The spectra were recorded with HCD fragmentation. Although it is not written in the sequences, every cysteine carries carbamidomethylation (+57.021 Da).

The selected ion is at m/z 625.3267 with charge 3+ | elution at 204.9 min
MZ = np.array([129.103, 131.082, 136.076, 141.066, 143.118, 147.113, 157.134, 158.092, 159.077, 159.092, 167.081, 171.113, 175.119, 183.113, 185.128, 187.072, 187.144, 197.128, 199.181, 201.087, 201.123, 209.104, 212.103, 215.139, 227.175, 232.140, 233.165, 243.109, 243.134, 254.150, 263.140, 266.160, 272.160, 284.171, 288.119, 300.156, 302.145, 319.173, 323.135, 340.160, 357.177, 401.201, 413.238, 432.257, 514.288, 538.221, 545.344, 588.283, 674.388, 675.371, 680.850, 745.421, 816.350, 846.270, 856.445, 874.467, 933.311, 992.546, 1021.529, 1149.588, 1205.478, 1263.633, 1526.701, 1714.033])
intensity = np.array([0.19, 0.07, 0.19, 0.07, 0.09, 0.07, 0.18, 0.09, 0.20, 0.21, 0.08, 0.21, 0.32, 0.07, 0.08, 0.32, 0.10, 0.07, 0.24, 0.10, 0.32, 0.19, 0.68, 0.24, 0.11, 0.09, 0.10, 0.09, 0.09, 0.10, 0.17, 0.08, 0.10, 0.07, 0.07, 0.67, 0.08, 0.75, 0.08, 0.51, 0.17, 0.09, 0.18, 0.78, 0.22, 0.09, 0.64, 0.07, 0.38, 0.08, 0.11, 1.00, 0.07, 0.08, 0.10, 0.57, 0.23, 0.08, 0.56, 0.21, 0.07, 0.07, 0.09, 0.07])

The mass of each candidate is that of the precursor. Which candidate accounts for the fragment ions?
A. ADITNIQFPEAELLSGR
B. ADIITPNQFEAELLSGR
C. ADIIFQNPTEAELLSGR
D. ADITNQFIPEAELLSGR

Choice B, ADIITPNQFEAELLSGR. For the b and y ions, the match counts are 11 for A, 16 for B, 11 for C and 11 for D.

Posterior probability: 99%
Interpreted peaks: 745.421 [y7], 432.257 [y4], 319.173 [y3], 212.103 [internal PN], 300.156 [b3], 545.344 [y5], 874.467 [y8], 1021.529 [y9], 340.160 [internal PNQ], 674.388 [y6], 201.123 [internal LS], 187.072 [b2], 175.119 [y1], 199.181 [internal II-CO], 215.139 [internal IT], 514.288 [b5], 1149.588 [y10], 159.077 [a2], 413.238 [b4], 227.175 [internal II], 680.850 [y12++], 856.445 [y8-H2O], 201.087 [internal EA], 272.160 [a3], 187.144 [internal IT-CO], 232.140 [y2], 243.109 [internal NQ], 243.134 [internal EL], 158.092 [y1-NH3], 302.145 [y3-NH3], 1263.633 [y11], 183.113 [internal LS-H2O], 197.128 [internal IT-H2O]